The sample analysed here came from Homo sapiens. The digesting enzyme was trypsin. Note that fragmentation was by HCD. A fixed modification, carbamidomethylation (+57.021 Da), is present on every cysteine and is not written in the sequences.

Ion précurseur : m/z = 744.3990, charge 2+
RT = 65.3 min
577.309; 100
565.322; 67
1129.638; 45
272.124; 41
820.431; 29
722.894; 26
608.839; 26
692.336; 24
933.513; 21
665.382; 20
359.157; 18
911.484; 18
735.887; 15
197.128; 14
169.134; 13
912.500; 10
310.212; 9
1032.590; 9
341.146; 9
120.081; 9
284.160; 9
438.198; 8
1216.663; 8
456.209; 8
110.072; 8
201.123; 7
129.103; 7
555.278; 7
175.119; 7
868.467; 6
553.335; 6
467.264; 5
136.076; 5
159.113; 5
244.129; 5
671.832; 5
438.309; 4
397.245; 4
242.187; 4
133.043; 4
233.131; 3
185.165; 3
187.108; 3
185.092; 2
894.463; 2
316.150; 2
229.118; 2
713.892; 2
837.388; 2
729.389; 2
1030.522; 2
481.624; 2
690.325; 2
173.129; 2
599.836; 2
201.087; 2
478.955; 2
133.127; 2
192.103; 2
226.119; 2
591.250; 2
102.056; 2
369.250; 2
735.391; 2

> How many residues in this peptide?
13 amino acid residues.

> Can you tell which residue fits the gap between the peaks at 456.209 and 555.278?
For a gap of 99.069, the match is valine (V), with residue mass 99.068.

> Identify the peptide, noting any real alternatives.
[+43.0058]-DISPVLKDPASFR, 99%

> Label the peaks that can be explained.
- 577.309: y5
- 565.322: y10(2+)
- 1129.638: y10
- 272.124: b2
- 820.431: y7
- 608.839: y11(2+)
- 692.336: y6
- 933.513: y8
- 665.382: y12(2+)
- 359.157: b3
- 911.484: b8
- 735.887: precursor-NH3(2+)
- 197.128: int. PV
- 169.134: int. PV-CO
- 310.212: int. PVL
- 1032.590: y9
- 341.146: b3-H2O
- 120.081: immonium F
- 284.160: int. SPV
- 438.198: b4-H2O
- 1216.663: y11
- 456.209: b4
- 201.123: int. IS
- 555.278: b5
- 175.119: y1
- 553.335: int. PVLKD
- 467.264: y8(2+)
- 244.129: a2
- 438.309: int. PVLK
- 397.245: int. ISPV
- 242.187: int. LK
- 185.092: int. SP
- 894.463: b8-NH3
- 173.129: int. IS-CO
- 599.836: y11-H2O(2+)
- 735.391: precursor-H2O(2+)

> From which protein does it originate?
Adenine phosphoribosyltransferase (APRT, P07741), residues 28 to 40.

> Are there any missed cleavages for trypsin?
1: after K7.

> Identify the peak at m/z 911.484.
m/z 911.484 = b8; the first 8 residues (DISPVLKD), charge 1+.

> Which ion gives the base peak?
Assignment for m/z 577.309: y5, i.e. the last 5 residues (PASFR), charge 1+.